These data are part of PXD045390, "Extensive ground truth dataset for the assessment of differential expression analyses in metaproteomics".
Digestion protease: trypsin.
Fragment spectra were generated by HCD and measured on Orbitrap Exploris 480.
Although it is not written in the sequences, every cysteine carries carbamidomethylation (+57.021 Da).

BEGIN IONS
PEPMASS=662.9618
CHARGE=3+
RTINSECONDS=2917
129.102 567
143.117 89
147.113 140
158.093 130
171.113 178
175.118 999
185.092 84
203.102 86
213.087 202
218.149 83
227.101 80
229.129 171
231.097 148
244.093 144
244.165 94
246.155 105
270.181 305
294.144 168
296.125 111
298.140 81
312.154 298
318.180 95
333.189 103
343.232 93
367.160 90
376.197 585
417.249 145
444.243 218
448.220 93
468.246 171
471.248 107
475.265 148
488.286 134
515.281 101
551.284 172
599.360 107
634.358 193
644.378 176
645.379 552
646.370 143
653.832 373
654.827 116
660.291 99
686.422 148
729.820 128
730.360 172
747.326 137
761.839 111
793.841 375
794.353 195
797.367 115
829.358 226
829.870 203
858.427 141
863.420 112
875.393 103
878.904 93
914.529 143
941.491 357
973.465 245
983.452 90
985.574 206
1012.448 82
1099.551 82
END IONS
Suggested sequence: ETVAGAGELM[Oxidation]HQSPDDASR (0.99)
PTMs: oxidation on M10
Precursor mass error: -5.7 ppm
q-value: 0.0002
Neutral mass: 1985.864 Da
Labelled peaks: 175.12 is y1, 333.19 is y3, 448.22 is y4, 660.29 is y6, 747.33 is y7, 875.39 is y8, 1012.45 is y9, 729.82 is y13++, 793.84 is y15++, 829.36 is y16++, 878.90 is y17++, 231.10 is b2, 158.09 is y1-NH3, 797.37 is y16-CH4SO++, 213.09 is b2-H2O, 312.15 is b3-H2O, 761.84 is b15-NH3++, 203.10 is a2